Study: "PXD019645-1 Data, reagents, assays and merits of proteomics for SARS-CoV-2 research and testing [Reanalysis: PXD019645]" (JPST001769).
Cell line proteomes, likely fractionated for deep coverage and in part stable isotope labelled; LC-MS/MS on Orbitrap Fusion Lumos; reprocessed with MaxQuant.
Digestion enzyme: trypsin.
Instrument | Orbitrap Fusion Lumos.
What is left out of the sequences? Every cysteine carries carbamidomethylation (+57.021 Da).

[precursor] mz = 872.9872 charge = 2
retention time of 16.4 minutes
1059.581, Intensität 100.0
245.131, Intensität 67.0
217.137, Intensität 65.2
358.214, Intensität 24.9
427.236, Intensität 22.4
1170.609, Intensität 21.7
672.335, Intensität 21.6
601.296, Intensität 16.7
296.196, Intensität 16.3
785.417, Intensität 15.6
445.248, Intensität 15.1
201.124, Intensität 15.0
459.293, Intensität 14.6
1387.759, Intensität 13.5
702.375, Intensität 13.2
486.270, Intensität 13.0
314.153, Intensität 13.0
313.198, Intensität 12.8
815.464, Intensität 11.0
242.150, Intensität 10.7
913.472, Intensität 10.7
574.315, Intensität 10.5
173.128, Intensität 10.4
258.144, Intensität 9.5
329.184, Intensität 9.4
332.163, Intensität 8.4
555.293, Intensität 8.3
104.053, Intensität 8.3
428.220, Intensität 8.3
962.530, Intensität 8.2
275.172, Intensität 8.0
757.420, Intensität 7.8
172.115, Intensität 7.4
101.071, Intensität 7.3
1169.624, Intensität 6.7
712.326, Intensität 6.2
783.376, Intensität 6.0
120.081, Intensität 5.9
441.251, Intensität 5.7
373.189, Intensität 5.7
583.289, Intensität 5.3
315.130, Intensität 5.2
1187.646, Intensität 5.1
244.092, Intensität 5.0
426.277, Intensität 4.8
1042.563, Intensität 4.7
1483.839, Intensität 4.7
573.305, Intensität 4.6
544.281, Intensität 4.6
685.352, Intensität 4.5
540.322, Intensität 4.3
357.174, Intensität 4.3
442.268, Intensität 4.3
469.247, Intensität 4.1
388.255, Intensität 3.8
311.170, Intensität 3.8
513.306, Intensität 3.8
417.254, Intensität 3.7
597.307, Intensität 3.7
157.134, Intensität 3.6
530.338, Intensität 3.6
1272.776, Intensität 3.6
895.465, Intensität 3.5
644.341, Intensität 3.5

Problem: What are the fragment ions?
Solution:
275.172: y2
388.255: y3
459.293: y4
574.315: y5
702.375: y6
815.464: y7
962.530: y8
1059.581: y9
1187.646: y10
1387.759: y12
245.131: b2
358.214: b3
445.248: b4
258.144: y2-NH3
442.268: y4-NH3
685.352: y6-NH3
1042.563: y9-NH3
1169.624: y10-H2O
1170.609: y10-NH3
427.236: b4-H2O
540.322: b5-H2O
217.137: a2
417.254: a4
173.128: int(LS-CO)
201.124: int(LS)
242.150: int(LQ)
244.092: int(QD)
311.170: int(SLQ-H2O)
315.130: int(QDA)
329.184: int(SLQ)
357.174: int(LQD)
373.189: int(QPF)
486.270: int(LQPF)
601.296: int(PFLQD)
672.335: int(PFLQDA)
101.071: immonium Q
104.053: immonium M
120.081: immonium F

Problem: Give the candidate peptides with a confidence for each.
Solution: {"MLLSLQPFLQDAIQK": "99%"}

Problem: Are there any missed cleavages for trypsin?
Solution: No site was missed.

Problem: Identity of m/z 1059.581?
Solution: At m/z 1059.581 the ion is y9, which denotes the last 9 residues (PFLQDAIQK), charge 1+.